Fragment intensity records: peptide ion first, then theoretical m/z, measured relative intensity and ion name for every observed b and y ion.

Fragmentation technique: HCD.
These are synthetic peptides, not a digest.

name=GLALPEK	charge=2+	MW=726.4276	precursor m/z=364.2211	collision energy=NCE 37
147.113[300] <y1>;
171.113[350] <b2>;
242.150[70] <b3>;
276.155[260] <y2>;
373.208[1000] <y3>;
486.292[70] <y4>;
557.329[50] <y5>
$$$$

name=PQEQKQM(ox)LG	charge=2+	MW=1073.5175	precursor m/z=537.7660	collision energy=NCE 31
189.123[180] <y2>;
226.119[1000] <b2>;
336.159[120] <y3>;
355.161[310] <b3>;
370.190[30] <b6 2+>;
443.708[350] <b7 2+>;
464.217[110] <y4>;
483.220[240] <b4>;
489.240[60] <y8 2+>;
500.250[270] <b8 2+>;
592.312[220] <y5>;
611.315[130] <b5>;
720.371[130] <y6>;
739.373[80] <b6>;
849.413[450] <y7>;
886.409[50] <b7>;
977.472[150] <y8>
$$$$

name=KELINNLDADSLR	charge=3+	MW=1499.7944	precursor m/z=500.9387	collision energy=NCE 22
175.119[10] <y1>;
258.145[20] <b2>;
281.153[30] <y5 2+>;
299.682[20] <b5 2+>;
338.667[30] <y6 2+>;
356.703[180] <b6 2+>;
371.229[60] <b3>;
375.235[100] <y3>;
395.209[30] <y7 2+>;
413.245[60] <b7 2+>;
470.759[50] <b8 2+>;
484.313[120] <b4>;
490.262[190] <y4>;
561.299[330] <y5>;
598.356[90] <b5>;
676.326[1000] <y6>;
712.399[590] <b6>;
789.410[40] <y7>;
825.483[40] <b7>;
940.510[40] <b8>
$$$$

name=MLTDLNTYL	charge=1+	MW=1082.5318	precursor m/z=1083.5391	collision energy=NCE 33
245.132[730] <b2>;
295.165[200] <y2>;
346.180[250] <b3>;
461.206[1000] <b4>;
574.291[190] <b5>;
688.333[90] <b6>;
789.381[90] <b7>
$$$$